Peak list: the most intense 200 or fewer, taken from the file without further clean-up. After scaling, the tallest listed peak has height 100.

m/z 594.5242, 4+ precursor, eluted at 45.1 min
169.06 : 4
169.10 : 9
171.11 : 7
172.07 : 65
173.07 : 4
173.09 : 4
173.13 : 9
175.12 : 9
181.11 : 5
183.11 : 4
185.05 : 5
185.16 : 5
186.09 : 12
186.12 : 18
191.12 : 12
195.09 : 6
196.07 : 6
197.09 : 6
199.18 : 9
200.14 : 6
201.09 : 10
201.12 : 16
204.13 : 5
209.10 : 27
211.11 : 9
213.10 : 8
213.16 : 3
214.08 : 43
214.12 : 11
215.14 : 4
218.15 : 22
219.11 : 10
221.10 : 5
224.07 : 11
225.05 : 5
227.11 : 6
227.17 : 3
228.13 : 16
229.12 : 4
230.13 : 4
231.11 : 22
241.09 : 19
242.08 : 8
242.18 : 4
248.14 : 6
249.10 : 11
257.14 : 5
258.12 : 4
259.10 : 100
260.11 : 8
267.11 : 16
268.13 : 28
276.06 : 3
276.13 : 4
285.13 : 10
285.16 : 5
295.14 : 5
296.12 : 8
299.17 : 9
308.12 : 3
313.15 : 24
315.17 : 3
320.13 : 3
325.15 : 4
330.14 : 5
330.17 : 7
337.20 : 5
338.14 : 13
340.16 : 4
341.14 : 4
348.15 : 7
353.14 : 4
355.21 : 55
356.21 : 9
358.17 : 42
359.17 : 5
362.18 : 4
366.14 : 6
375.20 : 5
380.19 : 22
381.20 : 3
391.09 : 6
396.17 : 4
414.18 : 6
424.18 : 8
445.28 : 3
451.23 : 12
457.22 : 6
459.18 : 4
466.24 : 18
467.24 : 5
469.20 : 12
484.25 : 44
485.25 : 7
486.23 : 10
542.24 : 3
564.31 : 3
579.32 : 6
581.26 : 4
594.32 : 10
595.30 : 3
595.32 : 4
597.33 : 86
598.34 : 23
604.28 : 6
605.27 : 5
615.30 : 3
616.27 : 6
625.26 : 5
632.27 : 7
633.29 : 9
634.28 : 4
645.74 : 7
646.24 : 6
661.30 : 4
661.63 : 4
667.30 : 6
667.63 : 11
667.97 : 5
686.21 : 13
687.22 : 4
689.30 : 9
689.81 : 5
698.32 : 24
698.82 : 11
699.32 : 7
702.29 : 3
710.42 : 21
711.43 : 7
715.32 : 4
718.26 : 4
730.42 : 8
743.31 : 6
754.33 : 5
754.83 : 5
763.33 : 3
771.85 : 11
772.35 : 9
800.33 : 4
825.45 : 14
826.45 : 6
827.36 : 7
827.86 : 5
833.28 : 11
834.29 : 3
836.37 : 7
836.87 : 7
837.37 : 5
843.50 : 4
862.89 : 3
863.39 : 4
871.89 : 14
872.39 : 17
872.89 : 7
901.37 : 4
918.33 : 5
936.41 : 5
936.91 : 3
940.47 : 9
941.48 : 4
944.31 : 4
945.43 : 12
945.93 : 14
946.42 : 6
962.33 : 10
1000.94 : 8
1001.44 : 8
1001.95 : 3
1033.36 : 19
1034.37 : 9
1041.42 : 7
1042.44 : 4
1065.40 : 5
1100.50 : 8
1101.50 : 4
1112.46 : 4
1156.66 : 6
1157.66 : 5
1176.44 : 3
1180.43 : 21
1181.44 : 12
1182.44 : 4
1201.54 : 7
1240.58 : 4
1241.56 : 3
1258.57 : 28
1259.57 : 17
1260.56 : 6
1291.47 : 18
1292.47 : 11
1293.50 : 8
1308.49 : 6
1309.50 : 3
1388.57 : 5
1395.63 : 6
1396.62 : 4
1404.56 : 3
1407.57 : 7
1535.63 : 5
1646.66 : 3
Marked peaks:
m/z 173.09: int(AE-CO)
m/z 181.11: int(HA-CO)
m/z 186.12: int(NV-CO)
m/z 191.12: int(FA-CO)
m/z 195.09: int(HG)
m/z 199.18: int(IL-CO)
m/z 200.14: y2-H2O
m/z 201.09: int(AE)
m/z 201.12: y2-NH3
m/z 209.10: int(HA)
m/z 214.12: int(NV)
m/z 218.15: y2
m/z 219.11: int(FA)
m/z 227.17: int(IL)
m/z 228.13: int(VQ)
m/z 229.12: int(DI)
m/z 231.11: a2
m/z 241.09: b2-H2O
m/z 242.08: b2-NH3
m/z 248.14: int(QF-CO)
m/z 249.10: int(EH-H2O)
m/z 259.10: b2
m/z 260.11: b2 iso1
m/z 267.11: int(EH)
m/z 276.06: int(C[+57.0215]D)
m/z 276.13: int(QF)
m/z 299.17: y5(2+)
m/z 320.13: int(EHA-H2O)
m/z 330.14: int(FAE-H2O)
m/z 330.17: a3
m/z 337.20: y3-H2O
m/z 338.14: int(EHA)
m/z 340.16: b3-H2O
m/z 341.14: b3-NH3
m/z 348.15: int(FAE)
m/z 355.21: y3
m/z 356.21: y3 iso1
m/z 358.17: b3
m/z 359.17: b3 iso1
m/z 362.18: int(LEH-H2O)
m/z 375.20: int(VQF)
m/z 380.19: int(LEH)
m/z 381.20: int(LEH) iso1
m/z 391.09: int(C[+57.0215]DD)
m/z 396.17: int(EFH-H2O)
m/z 414.18: int(EFH)
m/z 466.24: y4-H2O
m/z 467.24: y4-H2O iso1
m/z 469.20: b4-NH3
m/z 484.25: y4
m/z 485.25: y4 iso1
m/z 486.23: b4
m/z 542.24: y9-NH3(2+)
m/z 579.32: y5-H2O
m/z 597.33: y5
m/z 598.34: y5 iso1
m/z 616.27: b5-NH3
m/z 633.29: b5
m/z 689.30: y12-H2O(2+)
m/z 689.81: y12-H2O(2+) iso1
m/z 698.32: y12(2+)
m/z 698.82: y12(2+) iso1
m/z 699.32: y12(2+) iso2
m/z 710.42: y6
m/z 711.43: y6 iso1
m/z 763.33: y13-NH3(2+)
m/z 771.85: y13(2+)
m/z 772.35: y13(2+) iso1
m/z 825.45: y7
m/z 826.45: y7 iso1
m/z 827.36: y14-H2O(2+)
m/z 827.86: y14-H2O(2+) iso1
m/z 836.37: y14(2+)
m/z 836.87: y14(2+) iso1
m/z 837.37: y14(2+) iso2
m/z 862.89: y15-H2O(2+)
m/z 863.39: y15-H2O(2+) iso1
m/z 871.89: y15(2+)
m/z 872.39: y15(2+) iso1
m/z 872.89: y15(2+) iso2
m/z 936.41: y16-H2O(2+)
m/z 936.91: y16-H2O(2+) iso1
m/z 940.47: y8
m/z 941.48: y8 iso1
m/z 945.43: y16(2+)
m/z 1000.94: y17-NH3(2+)
m/z 1001.44: y17-NH3(2+) iso1
m/z 1001.95: y17-NH3(2+) iso2
m/z 1100.50: y9
m/z 1101.50: y9 iso1
m/z 1201.54: y10
m/z 1258.57: y11
m/z 1259.57: y11 iso1
m/z 1260.56: y11 iso2
m/z 1395.63: y12
m/z 1396.62: y12 iso1
Possible identities:
1. [+57.0215]-SNVQFAEFHGTC[+57.0215]DDILEHAK, leaning, 70%
Observed mass: 2374.068 Da

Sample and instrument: Taxonomy: Phaeodactylum tricornutum. Experimental condition: material: cells. The protease here was trypsin. Acquisition was done on Q Exactive Plus.